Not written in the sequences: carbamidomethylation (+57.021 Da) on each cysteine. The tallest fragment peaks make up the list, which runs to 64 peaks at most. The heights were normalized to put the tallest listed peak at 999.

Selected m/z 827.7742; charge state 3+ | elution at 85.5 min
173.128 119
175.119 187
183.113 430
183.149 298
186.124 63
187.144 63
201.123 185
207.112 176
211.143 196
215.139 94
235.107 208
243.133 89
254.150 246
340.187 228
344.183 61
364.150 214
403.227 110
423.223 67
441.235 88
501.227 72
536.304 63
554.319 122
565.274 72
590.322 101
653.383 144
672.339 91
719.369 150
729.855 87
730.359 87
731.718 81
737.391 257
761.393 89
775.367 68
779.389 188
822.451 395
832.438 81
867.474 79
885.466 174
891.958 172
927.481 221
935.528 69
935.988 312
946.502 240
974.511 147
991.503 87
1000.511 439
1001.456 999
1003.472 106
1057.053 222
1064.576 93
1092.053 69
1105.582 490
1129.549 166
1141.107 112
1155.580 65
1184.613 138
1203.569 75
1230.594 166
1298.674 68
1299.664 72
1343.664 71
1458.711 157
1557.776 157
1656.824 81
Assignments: y1 = 175.119 | y3 = 403.227 | y6 = 775.367 | y8 = 1001.456 | y8++ = 501.227 | y9 = 1129.549 | y9++ = 565.274 | y10 = 1230.594 | y11 = 1343.664 | y11++ = 672.339 | y12 = 1458.711 | y12++ = 729.855 | y13 = 1557.776 | y13++ = 779.389 | y14 = 1656.824 | y15++ = 885.466 | y16++ = 935.988 | y17++ = 1000.511 | y18++ = 1057.053 | y19++ = 1105.582 | y19+++ = 737.391 | y20++ = 1141.107 | y21++ = 1184.613 | b2 = 201.123 | y16-NH3++ = 927.481 | y17-H2O++ = 991.503 | b2-H2O = 183.113 | b3-H2O = 254.150 | a2 = 173.128 | internal PL-CO = 183.149 | internal TL-CO = 187.144 | internal PL = 211.143 | internal TL = 215.139 | internal LE = 243.133 | internal PLE = 340.187 | internal LET = 344.183 | internal PLET = 441.235 | internal PLETL = 554.319 | internal PLETLV = 653.383 | y12++ iso1 = 730.359
Peptide: LSAPLETLVVDLTKPEEQDLDR
Estimated confidence: 99%
Other candidates: none close
Modified residues: none | Theoretical neutral mass: 2480.3010 Da | Share of listed intensity explained: 72% | Bond coverage: 17 of 21 | From protein: Dynein intermediate chain 3, ciliary (A0A7M7PUV0) | Residues: 294-315 | Observed mass: 2480.301 Da | Residues the ladder does not order: P15-E16, E17-D19, L20-D21

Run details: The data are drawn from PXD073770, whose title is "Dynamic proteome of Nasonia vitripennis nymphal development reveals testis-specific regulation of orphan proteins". Sample: Nasonia vitripennis. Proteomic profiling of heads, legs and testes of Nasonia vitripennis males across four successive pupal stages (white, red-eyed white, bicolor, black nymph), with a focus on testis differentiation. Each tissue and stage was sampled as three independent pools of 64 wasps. Enzymatic digestion was performed using trypsin. These spectra were measured on Q Exactive HF.